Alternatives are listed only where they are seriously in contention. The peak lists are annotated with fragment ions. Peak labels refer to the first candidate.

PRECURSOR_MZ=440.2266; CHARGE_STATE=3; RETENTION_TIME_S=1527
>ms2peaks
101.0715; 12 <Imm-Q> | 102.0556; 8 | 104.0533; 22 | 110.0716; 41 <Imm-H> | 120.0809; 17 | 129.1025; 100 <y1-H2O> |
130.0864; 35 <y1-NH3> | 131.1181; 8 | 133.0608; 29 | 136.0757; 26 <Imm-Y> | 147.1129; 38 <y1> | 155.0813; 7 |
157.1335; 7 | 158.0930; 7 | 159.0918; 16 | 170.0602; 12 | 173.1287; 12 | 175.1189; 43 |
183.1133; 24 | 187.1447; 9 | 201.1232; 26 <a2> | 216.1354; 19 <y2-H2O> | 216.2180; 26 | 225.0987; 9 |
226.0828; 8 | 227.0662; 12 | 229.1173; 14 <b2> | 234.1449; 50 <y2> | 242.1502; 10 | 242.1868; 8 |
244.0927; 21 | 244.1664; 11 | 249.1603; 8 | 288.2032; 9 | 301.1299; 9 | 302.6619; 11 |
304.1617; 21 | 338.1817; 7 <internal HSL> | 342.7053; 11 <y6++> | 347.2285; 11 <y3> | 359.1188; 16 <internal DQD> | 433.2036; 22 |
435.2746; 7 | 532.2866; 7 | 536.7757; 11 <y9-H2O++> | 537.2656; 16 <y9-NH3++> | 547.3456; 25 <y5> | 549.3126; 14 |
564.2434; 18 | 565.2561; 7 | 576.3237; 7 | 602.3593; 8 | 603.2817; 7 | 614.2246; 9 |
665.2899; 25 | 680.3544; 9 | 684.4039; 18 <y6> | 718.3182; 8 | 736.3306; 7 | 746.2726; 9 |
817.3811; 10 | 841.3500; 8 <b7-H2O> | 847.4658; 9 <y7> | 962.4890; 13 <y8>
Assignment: LDQDYHSLLSK
Certainty: high
Mods: none
Molecular formula: C58H91N15O20
Theoretical neutral mass: 1317.6565 Da
Source protein: Dolichyl-diphosphooligosaccharide--protein glycosyltransferase subunit 1 (EmuJ_000996800, A0A068YBT8)
Residues: 533-543
Species: Echinococcus multilocularis
Neutral mass: 1317.658 Da
Stretches of unproven order: L1-D2, S7-L8

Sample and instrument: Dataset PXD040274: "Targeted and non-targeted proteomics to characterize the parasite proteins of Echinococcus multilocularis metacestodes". Biological source: Echinococcus multilocularis. The sample: material: metacestode vesicle tissue; method: nanoLC C18, Q Exactive, data-dependent label-free. Digestion of the proteins employed trypsin. MS2 fragmentation method: HCD.